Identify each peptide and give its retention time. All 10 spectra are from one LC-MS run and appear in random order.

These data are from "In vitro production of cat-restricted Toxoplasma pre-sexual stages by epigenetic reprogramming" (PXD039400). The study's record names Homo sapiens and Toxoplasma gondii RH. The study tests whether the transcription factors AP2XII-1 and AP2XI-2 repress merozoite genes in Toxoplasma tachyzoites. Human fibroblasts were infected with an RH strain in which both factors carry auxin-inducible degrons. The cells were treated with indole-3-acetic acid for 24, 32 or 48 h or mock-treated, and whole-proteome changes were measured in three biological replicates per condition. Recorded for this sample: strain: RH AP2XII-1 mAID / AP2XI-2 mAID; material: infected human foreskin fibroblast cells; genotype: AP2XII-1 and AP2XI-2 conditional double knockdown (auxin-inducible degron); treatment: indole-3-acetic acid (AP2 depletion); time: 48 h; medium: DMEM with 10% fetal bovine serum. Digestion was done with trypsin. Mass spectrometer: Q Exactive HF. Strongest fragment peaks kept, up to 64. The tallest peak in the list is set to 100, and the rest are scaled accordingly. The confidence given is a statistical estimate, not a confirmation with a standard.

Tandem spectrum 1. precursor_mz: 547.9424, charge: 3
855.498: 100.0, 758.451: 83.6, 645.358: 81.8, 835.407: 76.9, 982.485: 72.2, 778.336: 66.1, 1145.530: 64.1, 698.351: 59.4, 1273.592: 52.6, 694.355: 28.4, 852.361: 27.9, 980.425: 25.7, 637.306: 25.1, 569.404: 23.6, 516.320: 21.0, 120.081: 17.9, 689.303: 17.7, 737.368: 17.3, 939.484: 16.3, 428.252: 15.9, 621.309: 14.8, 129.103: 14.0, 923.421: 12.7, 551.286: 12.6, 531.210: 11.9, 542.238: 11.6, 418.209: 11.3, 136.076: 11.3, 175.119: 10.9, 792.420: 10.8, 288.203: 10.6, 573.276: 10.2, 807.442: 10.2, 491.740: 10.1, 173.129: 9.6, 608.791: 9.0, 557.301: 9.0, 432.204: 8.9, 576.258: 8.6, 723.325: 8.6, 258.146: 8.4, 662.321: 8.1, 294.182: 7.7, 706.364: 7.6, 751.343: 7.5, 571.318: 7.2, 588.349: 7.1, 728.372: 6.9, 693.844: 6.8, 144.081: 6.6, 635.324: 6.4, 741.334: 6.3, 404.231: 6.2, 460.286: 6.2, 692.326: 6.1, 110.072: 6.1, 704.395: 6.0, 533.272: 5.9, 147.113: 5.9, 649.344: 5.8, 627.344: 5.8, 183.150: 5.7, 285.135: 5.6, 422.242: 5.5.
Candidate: APSLGAYFHFEQFK
Chance of being right: 99%
Peak assignments:
855.498: 100.0 [none], 758.451: 83.6 [none], 645.358: 81.8 [none], 835.407: 76.9 [y6], 982.485: 72.2 [y7], 778.336: 66.1 [none], 1145.530: 64.1 [y8], 698.351: 59.4 [y5], 1273.592: 52.6 [y10], 694.355: 28.4 [none], 852.361: 27.9 [none], 980.425: 25.7 [none], 637.306: 25.1 [y10^2+], 569.404: 23.6 [none], 516.320: 21.0 [none], 120.081: 17.9 [immonium F], 689.303: 17.7 [none], 737.368: 17.3 [y12^2+], 939.484: 16.3 [none], 428.252: 15.9 [none], 621.309: 14.8 [none], 129.103: 14.0 [y1-H2O], 923.421: 12.7 [none], 551.286: 12.6 [y4], 531.210: 11.9 [none], 542.238: 11.6 [internal HFEQ], 418.209: 11.3 [y6^2+], 136.076: 11.3 [immonium Y], 175.119: 10.9 [none], 792.420: 10.8 [none], 288.203: 10.6 [none], 573.276: 10.2 [y8^2+], 807.442: 10.2 [none], 491.740: 10.1 [y7^2+], 173.129: 9.6 [none], 608.791: 9.0 [y9^2+], 557.301: 9.0 [none], 432.204: 8.9 [internal FHF], 576.258: 8.6 [none], 723.325: 8.6 [none], 258.146: 8.4 [internal SLG], 662.321: 8.1 [none], 294.182: 7.7 [y2], 706.364: 7.6 [none], 751.343: 7.5 [none], 571.318: 7.2 [none], 588.349: 7.1 [none], 728.372: 6.9 [none], 693.844: 6.8 [y11^2+], 144.081: 6.6 [none], 635.324: 6.4 [none], 741.334: 6.3 [none], 404.231: 6.2 [y3-H2O], 460.286: 6.2 [none], 692.326: 6.1 [none], 110.072: 6.1 [immonium H], 704.395: 6.0 [none], 533.272: 5.9 [y4-H2O], 147.113: 5.9 [y1], 649.344: 5.8 [none], 627.344: 5.8 [none], 183.150: 5.7 [none], 285.135: 5.6 [none], 422.242: 5.5 [y3].
RT (min): 201.3

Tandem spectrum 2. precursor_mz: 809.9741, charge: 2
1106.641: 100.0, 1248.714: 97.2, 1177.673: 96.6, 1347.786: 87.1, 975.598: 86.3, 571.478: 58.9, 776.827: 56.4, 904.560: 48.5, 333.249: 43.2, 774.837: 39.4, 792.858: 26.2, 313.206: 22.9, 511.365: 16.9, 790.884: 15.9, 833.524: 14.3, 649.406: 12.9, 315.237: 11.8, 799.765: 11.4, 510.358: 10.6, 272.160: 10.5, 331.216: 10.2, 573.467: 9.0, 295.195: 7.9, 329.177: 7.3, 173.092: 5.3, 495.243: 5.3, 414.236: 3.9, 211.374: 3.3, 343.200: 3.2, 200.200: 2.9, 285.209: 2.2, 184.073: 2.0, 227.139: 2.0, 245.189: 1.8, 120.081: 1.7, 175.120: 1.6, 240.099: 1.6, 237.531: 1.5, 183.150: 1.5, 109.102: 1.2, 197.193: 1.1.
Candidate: TAVVAAMAAALITLFR
Chance of being right: 99%
Peak assignments:
1106.641: 100.0 [y10], 1248.714: 97.2 [y12], 1177.673: 96.6 [y11], 1347.786: 87.1 [y13], 975.598: 86.3 [y9], 571.478: 58.9 [none], 776.827: 56.4 [none], 904.560: 48.5 [y8], 333.249: 43.2 [none], 774.837: 39.4 [none], 792.858: 26.2 [none], 313.206: 22.9 [none], 511.365: 16.9 [none], 790.884: 15.9 [none], 833.524: 14.3 [y7], 649.406: 12.9 [y5], 315.237: 11.8 [none], 799.765: 11.4 [none], 510.358: 10.6 [none], 272.160: 10.5 [b3], 331.216: 10.2 [none], 573.467: 9.0 [none], 295.195: 7.9 [none], 329.177: 7.3 [none], 173.092: 5.3 [b2], 495.243: 5.3 [none], 414.236: 3.9 [none], 211.374: 3.3 [none], 343.200: 3.2 [none], 200.200: 2.9 [none], 285.209: 2.2 [none], 184.073: 2.0 [none], 227.139: 2.0 [none], 245.189: 1.8 [none], 120.081: 1.7 [immonium F], 175.120: 1.6 [y1], 240.099: 1.6 [none], 237.531: 1.5 [none], 183.150: 1.5 [none], 109.102: 1.2 [none], 197.193: 1.1 [none].
RT (min): 397.2

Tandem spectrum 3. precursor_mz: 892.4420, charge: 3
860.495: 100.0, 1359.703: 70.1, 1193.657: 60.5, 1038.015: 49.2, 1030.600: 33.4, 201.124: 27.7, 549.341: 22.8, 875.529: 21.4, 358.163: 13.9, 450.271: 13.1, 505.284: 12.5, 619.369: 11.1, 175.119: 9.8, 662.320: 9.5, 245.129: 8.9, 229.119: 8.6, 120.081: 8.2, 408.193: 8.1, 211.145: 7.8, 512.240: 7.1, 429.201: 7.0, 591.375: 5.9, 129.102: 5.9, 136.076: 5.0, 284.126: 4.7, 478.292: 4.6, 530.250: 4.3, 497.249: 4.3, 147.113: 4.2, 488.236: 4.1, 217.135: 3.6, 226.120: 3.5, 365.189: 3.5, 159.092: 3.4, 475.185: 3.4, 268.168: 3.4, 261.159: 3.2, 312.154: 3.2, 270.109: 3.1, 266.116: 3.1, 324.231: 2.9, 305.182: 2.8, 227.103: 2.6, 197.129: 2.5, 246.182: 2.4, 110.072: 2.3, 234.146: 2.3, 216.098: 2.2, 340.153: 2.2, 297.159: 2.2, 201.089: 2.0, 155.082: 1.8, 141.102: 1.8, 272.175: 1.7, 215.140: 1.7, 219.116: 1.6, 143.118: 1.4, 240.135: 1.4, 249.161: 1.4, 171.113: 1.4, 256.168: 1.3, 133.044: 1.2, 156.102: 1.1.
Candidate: DIEATAPFYYSSHYGLPVDVGFVK
Chance of being right: 99%
Peak assignments:
860.495: 100.0 [y8], 1359.703: 70.1 [none], 1193.657: 60.5 [y11], 1038.015: 49.2 [y18^2+], 1030.600: 33.4 [y10], 201.124: 27.7 [a2], 549.341: 22.8 [y5], 875.529: 21.4 [none], 358.163: 13.9 [b3], 450.271: 13.1 [y4], 505.284: 12.5 [none], 619.369: 11.1 [none], 175.119: 9.8 [none], 662.320: 9.5 [none], 245.129: 8.9 [internal PF], 229.119: 8.6 [b2], 120.081: 8.2 [immonium F], 408.193: 8.1 [internal PFY], 211.145: 7.8 [internal LP], 512.240: 7.1 [b5-H2O], 429.201: 7.0 [b4], 591.375: 5.9 [none], 129.102: 5.9 [y1-H2O], 136.076: 5.0 [immonium Y], 284.126: 4.7 [none], 478.292: 4.6 [none], 530.250: 4.3 [b5], 497.249: 4.3 [none], 147.113: 4.2 [y1], 488.236: 4.1 [none], 217.135: 3.6 [internal PF-CO], 226.120: 3.5 [none], 365.189: 3.5 [none], 159.092: 3.4 [none], 475.185: 3.4 [none], 268.168: 3.4 [internal GLP], 261.159: 3.2 [none], 312.154: 3.2 [internal PVD], 270.109: 3.1 [none], 266.116: 3.1 [none], 324.231: 2.9 [none], 305.182: 2.8 [none], 227.103: 2.6 [none], 197.129: 2.5 [y3^2+], 246.182: 2.4 [y2], 110.072: 2.3 [immonium H], 234.146: 2.3 [none], 216.098: 2.2 [none], 340.153: 2.2 [b3-H2O], 297.159: 2.2 [none], 201.089: 2.0 [internal EA], 155.082: 1.8 [none], 141.102: 1.8 [none], 272.175: 1.7 [none], 215.140: 1.7 [none], 219.116: 1.6 [none], 143.118: 1.4 [internal GL-CO], 240.135: 1.4 [none], 249.161: 1.4 [none], 171.113: 1.4 [internal GL], 256.168: 1.3 [none], 133.044: 1.2 [none], 156.102: 1.1 [none].
RT (min): 256.6

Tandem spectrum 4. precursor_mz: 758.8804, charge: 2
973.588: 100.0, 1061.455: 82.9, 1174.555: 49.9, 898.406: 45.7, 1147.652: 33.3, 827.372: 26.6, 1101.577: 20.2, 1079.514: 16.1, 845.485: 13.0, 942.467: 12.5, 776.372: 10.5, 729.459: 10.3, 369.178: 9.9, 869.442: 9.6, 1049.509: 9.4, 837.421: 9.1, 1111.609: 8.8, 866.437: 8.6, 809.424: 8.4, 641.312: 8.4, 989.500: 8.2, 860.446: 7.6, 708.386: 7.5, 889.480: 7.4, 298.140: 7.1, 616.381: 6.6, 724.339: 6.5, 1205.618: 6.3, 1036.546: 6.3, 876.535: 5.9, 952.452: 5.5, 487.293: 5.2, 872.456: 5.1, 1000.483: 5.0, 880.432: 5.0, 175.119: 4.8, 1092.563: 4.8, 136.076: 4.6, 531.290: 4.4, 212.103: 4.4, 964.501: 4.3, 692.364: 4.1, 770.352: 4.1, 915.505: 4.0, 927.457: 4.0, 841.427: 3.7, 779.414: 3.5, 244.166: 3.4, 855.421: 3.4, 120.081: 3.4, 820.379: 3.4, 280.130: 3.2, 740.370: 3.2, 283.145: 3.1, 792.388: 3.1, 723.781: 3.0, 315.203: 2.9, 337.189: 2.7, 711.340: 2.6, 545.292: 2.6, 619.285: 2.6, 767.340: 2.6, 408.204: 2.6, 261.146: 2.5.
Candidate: ASALLYAGESMFTR
Chance of being right: 99%
Peak assignments:
973.588: 100.0 [none], 1061.455: 82.9 [y9], 1174.555: 49.9 [y10], 898.406: 45.7 [y8], 1147.652: 33.3 [none], 827.372: 26.6 [y7], 1101.577: 20.2 [none], 1079.514: 16.1 [none], 845.485: 13.0 [none], 942.467: 12.5 [none], 776.372: 10.5 [none], 729.459: 10.3 [none], 369.178: 9.9 [none], 869.442: 9.6 [none], 1049.509: 9.4 [none], 837.421: 9.1 [none], 1111.609: 8.8 [none], 866.437: 8.6 [none], 809.424: 8.4 [none], 641.312: 8.4 [y5], 989.500: 8.2 [none], 860.446: 7.6 [none], 708.386: 7.5 [none], 889.480: 7.4 [none], 298.140: 7.1 [none], 616.381: 6.6 [none], 724.339: 6.5 [none], 1205.618: 6.3 [none], 1036.546: 6.3 [none], 876.535: 5.9 [none], 952.452: 5.5 [none], 487.293: 5.2 [none], 872.456: 5.1 [none], 1000.483: 5.0 [none], 880.432: 5.0 [none], 175.119: 4.8 [y1], 1092.563: 4.8 [none], 136.076: 4.6 [immonium Y], 531.290: 4.4 [none], 212.103: 4.4 [b3-H2O], 964.501: 4.3 [none], 692.364: 4.1 [none], 770.352: 4.1 [y6], 915.505: 4.0 [none], 927.457: 4.0 [none], 841.427: 3.7 [none], 779.414: 3.5 [none], 244.166: 3.4 [none], 855.421: 3.4 [none], 120.081: 3.4 [immonium F], 820.379: 3.4 [none], 280.130: 3.2 [none], 740.370: 3.2 [none], 283.145: 3.1 [none], 792.388: 3.1 [none], 723.781: 3.0 [none], 315.203: 2.9 [none], 337.189: 2.7 [none], 711.340: 2.6 [none], 545.292: 2.6 [none], 619.285: 2.6 [none], 767.340: 2.6 [none], 408.204: 2.6 [none], 261.146: 2.5 [none].
RT (min): 182.0

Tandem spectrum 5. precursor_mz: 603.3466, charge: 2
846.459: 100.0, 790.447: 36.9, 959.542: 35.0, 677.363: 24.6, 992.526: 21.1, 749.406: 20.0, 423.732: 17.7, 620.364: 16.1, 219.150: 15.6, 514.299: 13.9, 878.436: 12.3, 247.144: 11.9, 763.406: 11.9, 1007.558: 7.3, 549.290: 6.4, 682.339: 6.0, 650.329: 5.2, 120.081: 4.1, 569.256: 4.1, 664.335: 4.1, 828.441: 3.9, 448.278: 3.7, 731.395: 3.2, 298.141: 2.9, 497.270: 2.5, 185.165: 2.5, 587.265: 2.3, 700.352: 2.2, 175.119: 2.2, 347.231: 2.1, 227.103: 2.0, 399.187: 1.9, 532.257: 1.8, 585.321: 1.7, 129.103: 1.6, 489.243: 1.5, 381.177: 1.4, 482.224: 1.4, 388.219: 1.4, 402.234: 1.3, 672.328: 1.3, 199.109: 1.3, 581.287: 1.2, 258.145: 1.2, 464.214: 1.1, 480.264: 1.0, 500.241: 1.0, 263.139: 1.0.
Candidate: FVLPEATTSLK
Chance of being right: 99%
Peak assignments:
846.459: 100.0 [y8], 790.447: 36.9 [none], 959.542: 35.0 [y9], 677.363: 24.6 [none], 992.526: 21.1 [none], 749.406: 20.0 [y7], 423.732: 17.7 [y8^2+], 620.364: 16.1 [y6], 219.150: 15.6 [a2], 514.299: 13.9 [none], 878.436: 12.3 [none], 247.144: 11.9 [b2], 763.406: 11.9 [none], 1007.558: 7.3 [none], 549.290: 6.4 [none], 682.339: 6.0 [none], 650.329: 5.2 [none], 120.081: 4.1 [immonium F], 569.256: 4.1 [none], 664.335: 4.1 [none], 828.441: 3.9 [y8-H2O], 448.278: 3.7 [y4], 731.395: 3.2 [y7-H2O], 298.141: 2.9 [internal PEA], 497.270: 2.5 [none], 185.165: 2.5 [none], 587.265: 2.3 [internal PEATTS], 700.352: 2.2 [none], 175.119: 2.2 [none], 347.231: 2.1 [y3], 227.103: 2.0 [internal PE], 399.187: 1.9 [internal PEAT], 532.257: 1.8 [none], 585.321: 1.7 [none], 129.103: 1.6 [y1-H2O], 489.243: 1.5 [none], 381.177: 1.4 [none], 482.224: 1.4 [none], 388.219: 1.4 [none], 402.234: 1.3 [none], 672.328: 1.3 [none], 199.109: 1.3 [internal PE-CO], 581.287: 1.2 [none], 258.145: 1.2 [none], 464.214: 1.1 [none], 480.264: 1.0 [none], 500.241: 1.0 [none], 263.139: 1.0 [none].
RT (min): 116.3

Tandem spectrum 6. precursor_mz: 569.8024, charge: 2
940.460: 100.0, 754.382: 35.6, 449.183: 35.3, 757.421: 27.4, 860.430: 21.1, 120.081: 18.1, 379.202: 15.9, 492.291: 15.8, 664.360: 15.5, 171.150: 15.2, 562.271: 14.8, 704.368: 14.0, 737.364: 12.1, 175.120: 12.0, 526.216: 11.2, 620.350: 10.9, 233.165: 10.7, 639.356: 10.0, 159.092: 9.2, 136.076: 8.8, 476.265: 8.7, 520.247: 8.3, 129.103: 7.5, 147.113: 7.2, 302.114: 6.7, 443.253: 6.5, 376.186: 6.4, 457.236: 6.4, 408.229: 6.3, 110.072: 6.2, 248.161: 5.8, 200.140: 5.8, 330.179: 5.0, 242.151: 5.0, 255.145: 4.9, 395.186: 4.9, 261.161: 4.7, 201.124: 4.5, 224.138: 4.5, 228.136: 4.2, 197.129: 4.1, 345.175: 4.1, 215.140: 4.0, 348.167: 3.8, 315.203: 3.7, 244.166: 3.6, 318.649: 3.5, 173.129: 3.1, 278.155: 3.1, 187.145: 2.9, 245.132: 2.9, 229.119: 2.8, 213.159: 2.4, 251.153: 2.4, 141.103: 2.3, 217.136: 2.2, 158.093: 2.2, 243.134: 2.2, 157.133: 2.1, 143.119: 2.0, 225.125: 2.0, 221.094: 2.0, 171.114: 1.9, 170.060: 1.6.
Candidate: VVWDFIMTK
Chance of being right: 99%
Peak assignments:
940.460: 100.0 [y7], 754.382: 35.6 [y6], 449.183: 35.3 [internal WDF], 757.421: 27.4 [none], 860.430: 21.1 [none], 120.081: 18.1 [immonium F], 379.202: 15.9 [y3], 492.291: 15.8 [y4], 664.360: 15.5 [none], 171.150: 15.2 [a2], 562.271: 14.8 [internal WDFI], 704.368: 14.0 [none], 737.364: 12.1 [none], 175.120: 12.0 [none], 526.216: 11.2 [none], 620.350: 10.9 [none], 233.165: 10.7 [internal FI-CO], 639.356: 10.0 [y5], 159.092: 9.2 [immonium W], 136.076: 8.8 [none], 476.265: 8.7 [none], 520.247: 8.3 [none], 129.103: 7.5 [y1-H2O], 147.113: 7.2 [y1], 302.114: 6.7 [internal WD], 443.253: 6.5 [none], 376.186: 6.4 [internal DFI], 457.236: 6.4 [none], 408.229: 6.3 [none], 110.072: 6.2 [none], 248.161: 5.8 [y2], 200.140: 5.8 [none], 330.179: 5.0 [none], 242.151: 5.0 [none], 255.145: 4.9 [none], 395.186: 4.9 [none], 261.161: 4.7 [internal FI], 201.124: 4.5 [none], 224.138: 4.5 [none], 228.136: 4.2 [none], 197.129: 4.1 [none], 345.175: 4.1 [none], 215.140: 4.0 [none], 348.167: 3.8 [none], 315.203: 3.7 [none], 244.166: 3.6 [none], 318.649: 3.5 [none], 173.129: 3.1 [none], 278.155: 3.1 [none], 187.145: 2.9 [none], 245.132: 2.9 [internal IM], 229.119: 2.8 [none], 213.159: 2.4 [none], 251.153: 2.4 [none], 141.103: 2.3 [none], 217.136: 2.2 [internal IM-CO], 158.093: 2.2 [none], 243.134: 2.2 [none], 157.133: 2.1 [none], 143.119: 2.0 [none], 225.125: 2.0 [none], 221.094: 2.0 [none], 171.114: 1.9 [none], 170.060: 1.6 [none].
RT (min): 198.8

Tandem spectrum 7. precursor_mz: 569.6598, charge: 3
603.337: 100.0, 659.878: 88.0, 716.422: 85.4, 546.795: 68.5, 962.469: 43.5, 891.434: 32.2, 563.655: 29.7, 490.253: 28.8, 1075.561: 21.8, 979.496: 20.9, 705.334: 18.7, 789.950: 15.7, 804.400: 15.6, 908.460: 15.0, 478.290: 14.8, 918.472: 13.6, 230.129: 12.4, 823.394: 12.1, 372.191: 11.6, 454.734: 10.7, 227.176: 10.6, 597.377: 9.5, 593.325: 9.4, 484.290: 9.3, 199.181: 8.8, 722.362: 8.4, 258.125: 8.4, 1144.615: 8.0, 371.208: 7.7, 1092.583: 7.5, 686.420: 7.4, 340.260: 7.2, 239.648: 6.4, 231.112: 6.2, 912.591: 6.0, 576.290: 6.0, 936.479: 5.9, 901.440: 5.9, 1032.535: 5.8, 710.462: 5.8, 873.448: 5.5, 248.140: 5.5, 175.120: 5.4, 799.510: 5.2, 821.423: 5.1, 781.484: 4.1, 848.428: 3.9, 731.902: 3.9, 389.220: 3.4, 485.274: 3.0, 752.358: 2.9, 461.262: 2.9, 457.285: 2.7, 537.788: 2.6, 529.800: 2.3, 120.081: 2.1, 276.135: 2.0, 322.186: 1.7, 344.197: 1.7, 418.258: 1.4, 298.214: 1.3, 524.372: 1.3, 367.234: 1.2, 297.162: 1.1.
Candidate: QFLLLLASVEDFRR
Chance of being right: 99%
Peak assignments:
603.337: 100.0 [y10^2+], 659.878: 88.0 [y11^2+], 716.422: 85.4 [y12^2+], 546.795: 68.5 [y9^2+], 962.469: 43.5 [y8-NH3], 891.434: 32.2 [y7-NH3], 563.655: 29.7 [p-H2O^3+], 490.253: 28.8 [y8^2+], 1075.561: 21.8 [y9-NH3], 979.496: 20.9 [y8], 705.334: 18.7 [y5-NH3], 789.950: 15.7 [y13^2+], 804.400: 15.6 [y6-NH3], 908.460: 15.0 [y7], 478.290: 14.8 [y3], 918.472: 13.6 [none], 230.129: 12.4 [none], 823.394: 12.1 [none], 372.191: 11.6 [b3-NH3], 454.734: 10.7 [y7^2+], 227.176: 10.6 [internal LL], 597.377: 9.5 [b5-H2O], 593.325: 9.4 [none], 484.290: 9.3 [b4-H2O], 199.181: 8.8 [internal LL-CO], 722.362: 8.4 [y5], 258.125: 8.4 [b2-H2O], 1144.615: 8.0 [none], 371.208: 7.7 [b3-H2O], 1092.583: 7.5 [y9], 686.420: 7.4 [none], 340.260: 7.2 [internal LLL], 239.648: 6.4 [y3^2+], 231.112: 6.2 [none], 912.591: 6.0 [none], 576.290: 6.0 [y4-NH3], 936.479: 5.9 [none], 901.440: 5.9 [none], 1032.535: 5.8 [none], 710.462: 5.8 [b6-H2O], 873.448: 5.5 [none], 248.140: 5.5 [a2], 175.120: 5.4 [y1], 799.510: 5.2 [b7], 821.423: 5.1 [y6], 781.484: 4.1 [none], 848.428: 3.9 [none], 731.902: 3.9 [none], 389.220: 3.4 [b3], 485.274: 3.0 [b4-NH3], 752.358: 2.9 [none], 461.262: 2.9 [y3-NH3], 457.285: 2.7 [none], 537.788: 2.6 [y9-H2O^2+], 529.800: 2.3 [none], 120.081: 2.1 [immonium F], 276.135: 2.0 [b2], 322.186: 1.7 [none], 344.197: 1.7 [none], 418.258: 1.4 [none], 298.214: 1.3 [internal LLA], 524.372: 1.3 [none], 367.234: 1.2 [none], 297.162: 1.1 [y4^2+].
RT (min): 297.6

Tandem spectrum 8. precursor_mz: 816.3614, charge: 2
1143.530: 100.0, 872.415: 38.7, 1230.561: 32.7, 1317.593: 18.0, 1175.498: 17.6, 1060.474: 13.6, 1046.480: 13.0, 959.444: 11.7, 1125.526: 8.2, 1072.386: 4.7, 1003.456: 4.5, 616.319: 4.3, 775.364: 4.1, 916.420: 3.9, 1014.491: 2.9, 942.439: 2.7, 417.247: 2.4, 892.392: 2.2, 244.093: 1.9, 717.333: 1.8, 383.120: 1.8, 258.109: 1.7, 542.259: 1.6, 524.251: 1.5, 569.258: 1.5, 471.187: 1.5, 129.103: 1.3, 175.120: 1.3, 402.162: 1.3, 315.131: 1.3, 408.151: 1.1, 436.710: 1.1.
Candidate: GGEASSPSSPGGEDLER
Chance of being right: 99%
Peak assignments:
1143.530: 100.0 [y11], 872.415: 38.7 [y8], 1230.561: 32.7 [y12], 1317.593: 18.0 [y13], 1175.498: 17.6 [none], 1060.474: 13.6 [none], 1046.480: 13.0 [y10], 959.444: 11.7 [y9], 1125.526: 8.2 [y11-H2O], 1072.386: 4.7 [none], 1003.456: 4.5 [none], 616.319: 4.3 [none], 775.364: 4.1 [y7], 916.420: 3.9 [none], 1014.491: 2.9 [none], 942.439: 2.7 [none], 417.247: 2.4 [y3], 892.392: 2.2 [none], 244.093: 1.9 [b3], 717.333: 1.8 [none], 383.120: 1.8 [none], 258.109: 1.7 [internal GEA], 542.259: 1.6 [none], 524.251: 1.5 [none], 569.258: 1.5 [internal PGGEDL], 471.187: 1.5 [b6-H2O], 129.103: 1.3 [none], 175.120: 1.3 [y1], 402.162: 1.3 [b5], 315.131: 1.3 [b4], 408.151: 1.1 [none], 436.710: 1.1 [y8^2+].
Likely also present: EVTQDGSTYQGEYR, charge 2, m/z 816.86; its peaks: y4 524.251, y7 916.420, y8 1003.456, y9 1060.474, y10 1175.498
RT (min): 47.4

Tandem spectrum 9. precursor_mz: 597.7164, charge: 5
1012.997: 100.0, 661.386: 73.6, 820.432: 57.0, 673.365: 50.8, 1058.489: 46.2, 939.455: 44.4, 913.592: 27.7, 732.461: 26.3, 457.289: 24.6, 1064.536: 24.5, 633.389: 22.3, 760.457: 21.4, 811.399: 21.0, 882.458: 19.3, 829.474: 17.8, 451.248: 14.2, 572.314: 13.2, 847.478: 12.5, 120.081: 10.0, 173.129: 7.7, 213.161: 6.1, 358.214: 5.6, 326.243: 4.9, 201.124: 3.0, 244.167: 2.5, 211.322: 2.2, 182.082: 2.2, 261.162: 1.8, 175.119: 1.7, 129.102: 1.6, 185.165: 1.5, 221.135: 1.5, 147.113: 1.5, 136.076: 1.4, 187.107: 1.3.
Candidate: FRFPLVSIFDADRLPENFFTDGRPK
Chance of being right: 99%
Peak assignments:
1012.997: 100.0 [y17^2+], 661.386: 73.6 [b5], 820.432: 57.0 [y7], 673.365: 50.8 [y6], 1058.489: 46.2 [none], 939.455: 44.4 [y16^2+], 913.592: 27.7 [none], 732.461: 26.3 [a6], 457.289: 24.6 [y4], 1064.536: 24.5 [y9-NH3], 633.389: 22.3 [a5], 760.457: 21.4 [b6], 811.399: 21.0 [none], 882.458: 19.3 [none], 829.474: 17.8 [b7-H2O], 451.248: 14.2 [b3], 572.314: 13.2 [y5], 847.478: 12.5 [b7], 120.081: 10.0 [immonium F], 173.129: 7.7 [internal SI-CO], 213.161: 6.1 [internal LV], 358.214: 5.6 [internal FPL], 326.243: 4.9 [none], 201.124: 3.0 [internal SI], 244.167: 2.5 [y2], 211.322: 2.2 [none], 182.082: 2.2 [none], 261.162: 1.8 [internal IF], 175.119: 1.7 [none], 129.102: 1.6 [y1-H2O], 185.165: 1.5 [internal LV-CO], 221.135: 1.5 [none], 147.113: 1.5 [y1], 136.076: 1.4 [none], 187.107: 1.3 [internal VS].
RT (min): 335.0

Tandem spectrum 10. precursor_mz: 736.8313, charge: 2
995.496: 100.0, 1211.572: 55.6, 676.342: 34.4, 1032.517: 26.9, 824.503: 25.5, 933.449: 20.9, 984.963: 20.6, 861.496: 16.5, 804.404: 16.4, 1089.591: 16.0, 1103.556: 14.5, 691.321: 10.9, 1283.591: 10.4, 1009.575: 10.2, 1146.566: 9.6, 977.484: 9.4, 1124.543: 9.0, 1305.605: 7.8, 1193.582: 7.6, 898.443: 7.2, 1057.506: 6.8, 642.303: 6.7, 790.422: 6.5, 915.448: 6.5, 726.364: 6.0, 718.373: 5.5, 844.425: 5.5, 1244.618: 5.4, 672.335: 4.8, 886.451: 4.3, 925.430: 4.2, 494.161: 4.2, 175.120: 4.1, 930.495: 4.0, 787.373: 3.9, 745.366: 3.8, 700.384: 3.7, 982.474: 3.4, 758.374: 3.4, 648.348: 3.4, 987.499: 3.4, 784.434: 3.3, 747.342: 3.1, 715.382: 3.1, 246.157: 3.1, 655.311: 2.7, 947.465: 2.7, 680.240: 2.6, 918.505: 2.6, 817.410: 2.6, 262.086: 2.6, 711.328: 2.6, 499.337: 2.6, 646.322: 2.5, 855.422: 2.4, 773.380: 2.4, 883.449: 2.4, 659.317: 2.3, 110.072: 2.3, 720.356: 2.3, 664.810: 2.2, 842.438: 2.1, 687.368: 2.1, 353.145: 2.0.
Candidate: TC(+57.02)SEPYSSSLWR
Chance of being right: 99%
Peak assignments:
995.496: 100.0 [y8], 1211.572: 55.6 [y10], 676.342: 34.4 [none], 1032.517: 26.9 [none], 824.503: 25.5 [none], 933.449: 20.9 [none], 984.963: 20.6 [none], 861.496: 16.5 [none], 804.404: 16.4 [none], 1089.591: 16.0 [none], 1103.556: 14.5 [none], 691.321: 10.9 [none], 1283.591: 10.4 [none], 1009.575: 10.2 [none], 1146.566: 9.6 [none], 977.484: 9.4 [y8-H2O], 1124.543: 9.0 [y9], 1305.605: 7.8 [none], 1193.582: 7.6 [none], 898.443: 7.2 [y7], 1057.506: 6.8 [none], 642.303: 6.7 [none], 790.422: 6.5 [none], 915.448: 6.5 [none], 726.364: 6.0 [none], 718.373: 5.5 [none], 844.425: 5.5 [none], 1244.618: 5.4 [none], 672.335: 4.8 [none], 886.451: 4.3 [none], 925.430: 4.2 [none], 494.161: 4.2 [none], 175.120: 4.1 [y1], 930.495: 4.0 [none], 787.373: 3.9 [none], 745.366: 3.8 [none], 700.384: 3.7 [none], 982.474: 3.4 [none], 758.374: 3.4 [none], 648.348: 3.4 [y5], 987.499: 3.4 [none], 784.434: 3.3 [none], 747.342: 3.1 [none], 715.382: 3.1 [none], 246.157: 3.1 [none], 655.311: 2.7 [none], 947.465: 2.7 [none], 680.240: 2.6 [none], 918.505: 2.6 [none], 817.410: 2.6 [none], 262.086: 2.6 [b2], 711.328: 2.6 [none], 499.337: 2.6 [none], 646.322: 2.5 [none], 855.422: 2.4 [none], 773.380: 2.4 [none], 883.449: 2.4 [none], 659.317: 2.3 [none], 110.072: 2.3 [none], 720.356: 2.3 [none], 664.810: 2.2 [none], 842.438: 2.1 [none], 687.368: 2.1 [none], 353.145: 2.0 [none].
Likely also present: APDSAVELGC(+57.02)LDAR, charge 2, m/z 737.36; its peaks: y2 246.157, y6 691.321, y7 804.404, y8 933.449, y9 1032.517, y10 1103.556, y12 1305.605
RT (min): 82.5